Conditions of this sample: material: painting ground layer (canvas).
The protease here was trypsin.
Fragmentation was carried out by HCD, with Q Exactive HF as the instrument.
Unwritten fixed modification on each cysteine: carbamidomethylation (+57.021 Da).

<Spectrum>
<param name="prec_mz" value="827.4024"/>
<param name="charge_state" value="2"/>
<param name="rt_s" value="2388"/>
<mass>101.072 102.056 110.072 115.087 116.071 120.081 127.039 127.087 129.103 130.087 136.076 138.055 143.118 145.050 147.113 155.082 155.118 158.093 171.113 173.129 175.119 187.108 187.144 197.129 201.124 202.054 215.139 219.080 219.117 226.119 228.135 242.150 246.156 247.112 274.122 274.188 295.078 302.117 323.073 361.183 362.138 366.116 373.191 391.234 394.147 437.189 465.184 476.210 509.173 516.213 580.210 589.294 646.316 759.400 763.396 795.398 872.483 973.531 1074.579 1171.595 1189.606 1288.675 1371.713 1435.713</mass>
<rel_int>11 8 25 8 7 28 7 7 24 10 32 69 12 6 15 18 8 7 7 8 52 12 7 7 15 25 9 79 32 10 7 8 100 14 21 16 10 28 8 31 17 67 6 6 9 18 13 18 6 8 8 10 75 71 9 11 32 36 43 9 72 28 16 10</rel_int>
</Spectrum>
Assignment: AM[+15.9949]M[+15.9949]VDTTILGLDDAR [very strong, 99%]
Formula: C67H116N18O26S2
Calculated monoisotopic mass: 1652.7750 Da
Error: +9.2 ppm
Explained intensity: 70%
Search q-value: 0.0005
Neutral mass: 1652.790 Da
Residues whose order the peaks leave open: A1-M2
Fragment annotation: [(143.118, "LG-CO internal"), (155.082, "b2-CH4SO"), (158.093, "y1-NH3"), (171.113, "LG internal"), (175.119, "y1"), (187.144, "TI-CO internal"), (197.129, "TI-H2O internal"), (215.139, "TI internal"), (219.080, "b2"), (219.117, "M[+15.9949]V-CO internal"), (246.156, "y2"), (247.112, "M[+15.9949]V internal"), (295.078, "M[+15.9949]M[+15.9949] internal"), (302.117, "b3-CH4SO"), (361.183, "y3"), (362.138, "M[+15.9949]VD internal"), (366.116, "b3"), (394.147, "M[+15.9949]M[+15.9949]V internal"), (437.189, "a4"), (465.184, "b4"), (476.210, "y4"), (509.173, "M[+15.9949]M[+15.9949]VD internal"), (516.213, "b5-CH4SO"), (580.210, "b5"), (589.294, "y5"), (646.316, "y6"), (759.400, "y7"), (795.398, "precursor-CH4SO(2+)"), (872.483, "y8"), (973.531, "y9"), (1074.579, "y10"), (1171.595, "y11-H2O"), (1189.606, "y11"), (1288.675, "y12"), (1371.713, "y13-CH4SO"), (1435.713, "y13")]